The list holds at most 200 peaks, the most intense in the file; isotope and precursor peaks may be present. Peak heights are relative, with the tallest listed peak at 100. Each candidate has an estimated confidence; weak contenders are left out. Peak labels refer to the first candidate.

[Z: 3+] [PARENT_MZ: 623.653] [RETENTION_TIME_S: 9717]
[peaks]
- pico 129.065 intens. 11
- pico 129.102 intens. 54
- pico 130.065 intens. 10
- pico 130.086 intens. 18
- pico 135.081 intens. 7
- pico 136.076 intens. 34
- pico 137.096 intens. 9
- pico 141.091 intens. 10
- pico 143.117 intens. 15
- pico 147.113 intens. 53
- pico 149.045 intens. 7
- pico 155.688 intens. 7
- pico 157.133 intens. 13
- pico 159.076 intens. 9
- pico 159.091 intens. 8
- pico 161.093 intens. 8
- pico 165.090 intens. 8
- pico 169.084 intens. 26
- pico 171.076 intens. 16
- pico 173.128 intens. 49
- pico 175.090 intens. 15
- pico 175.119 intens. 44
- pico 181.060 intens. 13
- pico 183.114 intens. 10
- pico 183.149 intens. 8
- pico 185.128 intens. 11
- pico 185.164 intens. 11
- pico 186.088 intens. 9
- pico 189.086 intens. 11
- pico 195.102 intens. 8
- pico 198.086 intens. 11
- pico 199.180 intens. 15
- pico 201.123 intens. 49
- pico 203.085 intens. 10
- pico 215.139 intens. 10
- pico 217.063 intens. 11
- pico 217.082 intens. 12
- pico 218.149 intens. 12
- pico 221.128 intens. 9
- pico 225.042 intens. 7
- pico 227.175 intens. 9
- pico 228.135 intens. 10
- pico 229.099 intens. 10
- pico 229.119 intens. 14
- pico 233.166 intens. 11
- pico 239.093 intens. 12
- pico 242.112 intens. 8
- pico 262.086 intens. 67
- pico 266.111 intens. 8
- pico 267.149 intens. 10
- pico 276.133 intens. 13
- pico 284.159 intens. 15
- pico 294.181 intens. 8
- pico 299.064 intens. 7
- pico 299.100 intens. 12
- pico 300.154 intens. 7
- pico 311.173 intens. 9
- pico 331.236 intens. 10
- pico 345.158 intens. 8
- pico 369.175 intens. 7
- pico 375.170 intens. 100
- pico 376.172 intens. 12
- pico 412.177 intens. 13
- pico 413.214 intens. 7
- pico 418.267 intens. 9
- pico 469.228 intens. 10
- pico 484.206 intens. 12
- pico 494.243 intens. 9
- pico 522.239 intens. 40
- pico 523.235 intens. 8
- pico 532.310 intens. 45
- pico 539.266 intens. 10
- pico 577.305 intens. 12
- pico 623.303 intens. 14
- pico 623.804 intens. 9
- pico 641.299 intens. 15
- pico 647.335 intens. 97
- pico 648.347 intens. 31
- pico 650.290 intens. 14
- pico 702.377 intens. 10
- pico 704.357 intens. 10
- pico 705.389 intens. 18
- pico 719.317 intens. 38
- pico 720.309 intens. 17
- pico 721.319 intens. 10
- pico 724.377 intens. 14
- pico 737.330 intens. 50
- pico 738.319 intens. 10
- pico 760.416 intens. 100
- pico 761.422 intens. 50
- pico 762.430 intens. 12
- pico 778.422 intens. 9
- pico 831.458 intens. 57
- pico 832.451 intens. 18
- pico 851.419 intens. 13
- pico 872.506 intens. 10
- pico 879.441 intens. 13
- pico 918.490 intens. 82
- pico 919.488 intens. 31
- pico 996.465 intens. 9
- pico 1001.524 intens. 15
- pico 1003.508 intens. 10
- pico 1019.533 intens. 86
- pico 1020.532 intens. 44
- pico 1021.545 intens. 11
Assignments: y1 (147.113); y2 (218.149); y3 (331.236); y4 (418.267); y5 (532.310); y6 (647.335); y7 (760.416); y8 (831.458); y9 (918.490); y10 (1019.533); b2 (262.086); b3 (375.170); b4 (522.239); b6 (737.330); y1-H2O (129.102); y1-NH3 (130.086); y2-NH3 (201.123); y10-H2O (1001.524); b2-CH4SO (198.086); b3-CH4SO (311.173); b6-H2O (719.317); b6-NH3 (720.309); a4 (494.243); AL-CO internal (157.133); SA internal (159.076); TS-CO internal (161.093); TS-H2O internal (171.076); AL internal (185.128); TS internal (189.086); IT internal (215.139); NL internal (228.135); LD internal (229.119); FQ internal (276.133); ALD internal (300.154); b3 isotope (376.172); y7 isotope (761.422); y7 2nd isotope (762.430); y9 isotope (919.488); y10 isotope (1020.532)
Match: M[Oxidation]NLFQSITSALDNSLAK 99%
Mods: oxidation on M1
Calculated mass: 1867.9350 Da
Share of listed intensity explained: 61%
Bonds covered: 14 of 16
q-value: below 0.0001

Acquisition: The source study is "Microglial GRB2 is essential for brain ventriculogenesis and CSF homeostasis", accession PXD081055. Sample from Mus musculus. Sample details: material: whole brain; genotype: wild type (Grb2 fl/fl control). The proteins had been digested by trypsin. Peptides were fragmented with HCD and the spectra were recorded on Q Exactive Plus.